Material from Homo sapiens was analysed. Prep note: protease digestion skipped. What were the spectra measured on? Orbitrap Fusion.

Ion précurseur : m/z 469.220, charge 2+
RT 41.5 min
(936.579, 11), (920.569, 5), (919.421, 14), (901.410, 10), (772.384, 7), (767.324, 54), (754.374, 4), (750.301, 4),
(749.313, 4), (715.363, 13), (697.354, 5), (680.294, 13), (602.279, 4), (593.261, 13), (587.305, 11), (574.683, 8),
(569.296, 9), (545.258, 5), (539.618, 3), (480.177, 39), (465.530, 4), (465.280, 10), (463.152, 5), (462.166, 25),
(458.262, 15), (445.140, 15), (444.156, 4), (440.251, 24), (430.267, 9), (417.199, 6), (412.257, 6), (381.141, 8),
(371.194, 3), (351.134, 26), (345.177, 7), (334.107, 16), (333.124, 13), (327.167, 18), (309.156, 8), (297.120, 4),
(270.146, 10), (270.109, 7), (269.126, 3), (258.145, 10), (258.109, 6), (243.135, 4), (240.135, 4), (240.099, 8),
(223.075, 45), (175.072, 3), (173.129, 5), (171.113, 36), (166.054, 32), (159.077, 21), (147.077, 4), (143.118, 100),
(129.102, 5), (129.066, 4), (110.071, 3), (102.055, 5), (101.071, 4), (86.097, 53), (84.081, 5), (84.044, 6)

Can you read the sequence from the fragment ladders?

Precursor m/z 469.220, charge 2+, neutral mass 936.425 Da.

Beginning at water plus a proton (19.018), read the y ions from the C-terminus:
y1 166.054: +147.036 = M(+15.99)
y2 223.075: +57.021 = G
y3 351.134: +128.059 = Q
y4 480.177: +129.043 = E
y5 593.261: +113.084 = L/I
y6 680.294: +87.033 = S
y7 767.324: +87.030 = S
Beyond the last y ion, up to the whole peptide (MH+): 170.11 = possibly A + V, or G + L/I (order not shown)

The b-ion series, read from the N-terminus, with a start of 1.007 (one proton):
b2 171.113: +170.106 = possibly A + V, or G + L/I (order not shown)
b3 258.145: +87.032 = S
b4 345.177: +87.032 = S
b5 458.262: +113.085 = L/I
b6 587.305: +129.043 = E
b7 715.363: +128.058 = Q
b8 772.384: +57.021 = G
From: last b ion; to: whole peptide (MH+ - H2O); difference: 147.04 = M(+15.99)

The steps fix [gap 170.106]SSLEQGM(+15.99), where a mass stands for residues that they leave open. Leu and Ile weigh the same, so both are written L.

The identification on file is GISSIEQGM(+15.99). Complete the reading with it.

170.106 Da is GI, whose residues add up to 170.106.
Its calculated mass is 936.422 Da, and the precursor gives 936.425.

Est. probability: 99%
What each peak is:
y1+ 166.054
y2+ 223.075
y3+ 351.134
y4+ 480.177
y5+ 593.261
y6+ 680.294
y7+ 767.324
b2+ 171.113
b3+ 258.145
b4+ 345.177
b5+ 458.262
b6+ 587.305
b7+ 715.363
b8+ 772.384
y2-CH4SO+ 159.077
y3-H2O+ 333.124
y3-NH3+ 334.107
y4-H2O+ 462.166
y4-NH3+ 463.152
y7-H2O+ 749.313
y7-NH3+ 750.301
b3-H2O+ 240.135
b4-H2O+ 327.167
b5-H2O+ 440.251
b6-H2O+ 569.296
b7-H2O+ 697.354
b8-H2O+ 754.374
a2+ 143.118
a5+ 430.267
int SS-CO 147.077
int SS 175.072
int EQ-H2O 240.099
int IE 243.135
int EQ 258.109
int IEQ 371.194
int SSIE 417.199
E-H2O immonium 84.044
L/I immonium 86.097
Q immonium 101.071
E immonium 102.055